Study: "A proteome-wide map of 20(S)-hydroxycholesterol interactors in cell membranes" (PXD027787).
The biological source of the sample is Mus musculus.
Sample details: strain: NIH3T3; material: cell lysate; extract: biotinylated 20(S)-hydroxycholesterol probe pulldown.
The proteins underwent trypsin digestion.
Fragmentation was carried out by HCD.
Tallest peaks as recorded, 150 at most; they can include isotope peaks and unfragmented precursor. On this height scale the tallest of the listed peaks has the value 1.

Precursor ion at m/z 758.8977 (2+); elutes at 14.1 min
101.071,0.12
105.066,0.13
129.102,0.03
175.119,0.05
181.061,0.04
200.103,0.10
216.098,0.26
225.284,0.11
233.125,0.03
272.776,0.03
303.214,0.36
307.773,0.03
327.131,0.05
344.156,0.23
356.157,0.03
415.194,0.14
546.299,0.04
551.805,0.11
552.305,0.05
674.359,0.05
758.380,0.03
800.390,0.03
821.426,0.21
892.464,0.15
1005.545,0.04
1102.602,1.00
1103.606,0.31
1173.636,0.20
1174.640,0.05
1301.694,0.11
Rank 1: SQQAPLAFQAGDKR (confidence 99%)
Mods: none
Chemical formula: C65H105N21O21
Error: +1.0 ppm
Explained intensity: 88%
Backbone bonds with an ion: 10 of 13
From protein: Chondroitin sulfate proteoglycan 4 (Cspg4, Q8VHY0)
Position in protein: 235-248
Matched peaks: 175.119 = y1+ +R | 303.214 = y2+ +K | 546.299 = y5+ +AGD | 674.359 = y6+ +Q | 821.426 = y7+ +F | 892.464 = y8+ +A | 1005.545 = y9+ +L | 1102.602 = y10+ +P | 551.805 = y10++ | 1173.636 = y11+ +A | 1301.694 = y12+ +Q | 216.098 = b2+ +SQ | 344.156 = b3+ +Q | 415.194 = b4+ +A | 327.131 = b3-NH3+ | 200.103 = internal QA | 101.071 = immonium Q | 552.305 = y10++ iso1 | 1103.606 = y10+ iso1 | 1174.640 = y11+ iso1